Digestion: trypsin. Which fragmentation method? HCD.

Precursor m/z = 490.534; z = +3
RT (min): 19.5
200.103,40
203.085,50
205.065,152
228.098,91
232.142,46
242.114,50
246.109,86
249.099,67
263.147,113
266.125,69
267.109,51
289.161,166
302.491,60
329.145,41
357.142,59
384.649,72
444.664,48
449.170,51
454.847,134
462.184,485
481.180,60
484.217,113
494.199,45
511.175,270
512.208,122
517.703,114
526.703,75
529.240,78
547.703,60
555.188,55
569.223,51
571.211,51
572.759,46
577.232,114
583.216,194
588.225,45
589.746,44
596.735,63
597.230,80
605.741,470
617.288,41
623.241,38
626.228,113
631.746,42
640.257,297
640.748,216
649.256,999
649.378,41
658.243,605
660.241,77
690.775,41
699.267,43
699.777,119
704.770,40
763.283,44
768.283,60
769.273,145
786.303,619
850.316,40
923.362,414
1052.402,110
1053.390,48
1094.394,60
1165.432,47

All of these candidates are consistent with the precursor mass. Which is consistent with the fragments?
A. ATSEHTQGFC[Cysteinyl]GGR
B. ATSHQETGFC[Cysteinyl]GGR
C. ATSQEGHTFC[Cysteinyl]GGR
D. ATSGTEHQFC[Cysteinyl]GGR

Best fit: D
The counts of b and y ions that match are 7 for A, 7 for B, 7 for C and 13 for D.

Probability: 90%
Peak assignments:
m/z 649.256: y11++
m/z 786.303: y6+
m/z 658.243: y5+
m/z 462.184: y7++
m/z 605.741: y10++
m/z 923.362: y7+
m/z 511.175: y4+
m/z 640.748: y11-NH3++
m/z 289.161: y3+
m/z 769.273: y6-NH3+
m/z 699.777: y12++
m/z 577.232: y9++
m/z 517.703: y8-H2O++
m/z 1052.402: y8+
m/z 228.098: TSG-H2O internal
m/z 246.109: TSG internal
m/z 597.230: y10-NH3++
m/z 526.703: y8++
m/z 266.125: HQ internal
m/z 249.099: EH-H2O internal
m/z 596.735: y10-H2O++
m/z 267.109: EH internal
m/z 242.114: b3-H2O+
m/z 232.142: y2+
m/z 690.775: y12-H2O++